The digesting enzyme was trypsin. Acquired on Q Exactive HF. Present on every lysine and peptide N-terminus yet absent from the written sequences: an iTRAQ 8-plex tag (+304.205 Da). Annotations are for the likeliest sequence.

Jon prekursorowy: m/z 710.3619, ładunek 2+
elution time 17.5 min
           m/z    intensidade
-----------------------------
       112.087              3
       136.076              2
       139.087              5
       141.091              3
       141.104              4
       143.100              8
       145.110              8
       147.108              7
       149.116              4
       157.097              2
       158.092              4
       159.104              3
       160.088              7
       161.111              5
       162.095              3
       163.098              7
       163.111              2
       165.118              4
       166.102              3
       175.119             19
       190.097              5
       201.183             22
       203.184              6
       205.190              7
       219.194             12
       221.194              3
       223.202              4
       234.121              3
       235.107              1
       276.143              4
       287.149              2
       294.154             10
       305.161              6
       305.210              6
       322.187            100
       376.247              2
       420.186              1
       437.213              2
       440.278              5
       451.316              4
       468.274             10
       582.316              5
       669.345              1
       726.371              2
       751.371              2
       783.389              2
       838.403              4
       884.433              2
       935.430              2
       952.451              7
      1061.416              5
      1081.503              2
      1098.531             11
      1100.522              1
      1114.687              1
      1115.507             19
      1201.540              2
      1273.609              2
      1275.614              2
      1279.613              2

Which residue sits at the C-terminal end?
It is arginine (R).

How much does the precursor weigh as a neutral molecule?
Multiplying (m/z − 1.00728) by 2 gives a neutral mass of 1418.709 Da.

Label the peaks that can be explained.
175.12 y1, 322.19 y2, 437.21 y3, 751.37 y7, 838.40 y8, 952.45 y9, 468.27 b1, 582.32 b2, 669.35 b3, 726.37 b4, 783.39 b5, 884.43 b6, 1098.53 b8, 158.09 y1-17, 305.16 y2-17, 420.19 y3-17, 935.43 y9-17, 1081.50 b8-17, 440.28 a1, 112.09 imm R-17, 136.08 imm Y, 305.21 cleaved tag

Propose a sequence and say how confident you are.
1. YNSGGTVDFR (confidence 0.99)

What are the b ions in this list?
b1, b2, b3, b4, b5, b6 and b8.

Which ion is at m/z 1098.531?
m/z 1098.531 is due to b8, that is, the first 8 residues (YNSGGTVD), charge 1+.

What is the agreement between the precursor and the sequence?
Calc. m/z 710.3621, error -0.3 ppm.